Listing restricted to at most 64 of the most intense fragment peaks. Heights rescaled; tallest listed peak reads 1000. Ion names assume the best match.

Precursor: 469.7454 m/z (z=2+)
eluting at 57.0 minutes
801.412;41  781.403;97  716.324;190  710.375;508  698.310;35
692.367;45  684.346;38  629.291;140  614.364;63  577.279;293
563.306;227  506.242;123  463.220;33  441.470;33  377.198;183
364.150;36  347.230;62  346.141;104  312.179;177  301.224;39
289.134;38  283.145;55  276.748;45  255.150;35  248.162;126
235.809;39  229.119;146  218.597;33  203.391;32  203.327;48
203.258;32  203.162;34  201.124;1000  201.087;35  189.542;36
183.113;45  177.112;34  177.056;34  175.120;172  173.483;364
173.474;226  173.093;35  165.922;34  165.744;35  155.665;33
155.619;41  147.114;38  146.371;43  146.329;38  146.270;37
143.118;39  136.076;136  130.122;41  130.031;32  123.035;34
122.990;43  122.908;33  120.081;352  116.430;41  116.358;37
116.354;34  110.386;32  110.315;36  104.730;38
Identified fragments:
m/z 147.11: y1 +K
m/z 248.16: y2 +T
m/z 347.23: y3 +V
m/z 563.31: y5 +SE
m/z 710.38: y6 +F
m/z 229.12: b2 +DL
m/z 463.22: b4 +FS
m/z 692.37: y6-H2O
m/z 201.12: a2
m/z 346.14: int(FSE-H2O)
m/z 364.15: int(FSE)
m/z 120.08: imm. F
Match: DLFSEVTK
Match confidence: very strong, 99%
PTMs: none
Molecular formula: C42H67N9O15
Intensity explained: 42%
Backbone bonds with an ion: 6 of 7
Observed mass: 937.476 Da
Specificity: one end was not made by the enzyme
Residues the ladder does not order: D1-L2

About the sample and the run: Taxonomy: Nitratidesulfovibrio vulgaris str. Hildenborough. The sample: strain: Hildenborough DSM 644; material: whole cell pellet; treatment: no sulfamethoxazole; dose: 0 µM; medium: hydrogen, acetate, sulfate; time: day 31, late stationary phase; extract: tryptic digest of crude extract. The enzyme used for digestion was trypsin. Spectra were recorded on Orbitrap Fusion using HCD fragmentation.